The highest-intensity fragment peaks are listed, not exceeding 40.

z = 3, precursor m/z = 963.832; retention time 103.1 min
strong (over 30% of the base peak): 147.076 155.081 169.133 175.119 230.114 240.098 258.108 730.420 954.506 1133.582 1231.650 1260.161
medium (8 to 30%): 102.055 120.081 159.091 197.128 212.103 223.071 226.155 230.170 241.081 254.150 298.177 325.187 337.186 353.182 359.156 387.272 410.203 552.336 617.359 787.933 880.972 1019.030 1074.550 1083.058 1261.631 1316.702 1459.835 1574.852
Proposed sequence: EQIGPVTQEFWDNLEK(+229.16)ETEVLR
Certainty: 0.99
PTMs: a TMT 6/10/11-plex tag on K16
Monoisotopic mass: 2888.4759 Da
Measured neutral mass: 2888.474 Da
Ions assigned: 102.055: a1, 120.081: Imm-F, 155.081: int GP, 159.091: Imm-W, 169.133: int PV-CO, 175.119: y1, 197.128: int PV, 230.114: a2, 230.170: whole tag, 240.098: b2-H2O, 241.081: b2-NH3, 254.150: int GPV, 258.108: b2, 298.177: int PVT, 353.182: b3-H2O, 359.156: int TQE, 387.272: y3, 410.203: b4-H2O, 552.336: y7²⁺, 617.359: y5, 730.420: y10²⁺, 787.933: y11²⁺, 880.972: y12²⁺, 954.506: y13²⁺, 1019.030: y14²⁺, 1074.550: y15-NH3²⁺, 1083.058: y15²⁺, 1133.582: y16²⁺, 1231.650: y18²⁺, 1260.161: y19²⁺, 1316.702: y20²⁺, 1459.835: y10, 1574.852: y11

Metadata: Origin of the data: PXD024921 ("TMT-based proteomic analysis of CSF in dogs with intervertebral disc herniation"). Material from Canis lupus familiaris was analysed. Experimental condition: material: cerebrospinal fluid; multiplexed groups: intervertebral disc herniation and healthy control, with pooled internal standard. Cleaved with trypsin. Mass spectrometer used: Q Exactive Plus.